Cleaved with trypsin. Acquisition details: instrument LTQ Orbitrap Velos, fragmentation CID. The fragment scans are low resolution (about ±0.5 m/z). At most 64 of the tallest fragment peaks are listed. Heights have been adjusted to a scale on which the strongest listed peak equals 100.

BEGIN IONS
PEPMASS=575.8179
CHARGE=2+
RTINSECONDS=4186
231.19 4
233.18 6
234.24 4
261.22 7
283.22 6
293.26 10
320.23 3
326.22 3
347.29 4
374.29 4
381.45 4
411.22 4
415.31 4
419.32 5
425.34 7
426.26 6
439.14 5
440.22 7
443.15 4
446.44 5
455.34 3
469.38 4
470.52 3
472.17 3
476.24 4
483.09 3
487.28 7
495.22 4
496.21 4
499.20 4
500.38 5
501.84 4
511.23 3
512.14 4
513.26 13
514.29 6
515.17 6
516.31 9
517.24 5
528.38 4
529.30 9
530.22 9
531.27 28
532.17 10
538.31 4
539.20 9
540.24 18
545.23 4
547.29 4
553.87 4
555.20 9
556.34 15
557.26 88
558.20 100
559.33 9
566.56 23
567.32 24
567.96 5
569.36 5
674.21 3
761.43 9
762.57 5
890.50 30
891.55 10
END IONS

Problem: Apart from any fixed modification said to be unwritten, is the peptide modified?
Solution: None.

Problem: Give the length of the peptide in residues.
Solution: 10 amino acid residues.

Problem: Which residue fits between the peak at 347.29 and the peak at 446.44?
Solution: Spacing 99.15 -> valine (V), residue mass 99.07.

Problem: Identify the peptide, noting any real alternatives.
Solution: LFESVEVLSK
Confidence: probable

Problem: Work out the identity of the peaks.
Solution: b5-H2O or y5-NH3 558.20, y8 890.50, y8 isotope 891.55, y7 761.43, b2 261.22, a2 233.18, y7 isotope 762.57, y4 446.44, y3 347.29

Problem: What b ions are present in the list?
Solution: b2.

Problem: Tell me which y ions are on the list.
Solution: y3, y4, y7 and y8.

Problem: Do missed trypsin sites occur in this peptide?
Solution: Zero.

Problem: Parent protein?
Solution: Outer surface protein C (ospC, Q07337), residues 176 to 185.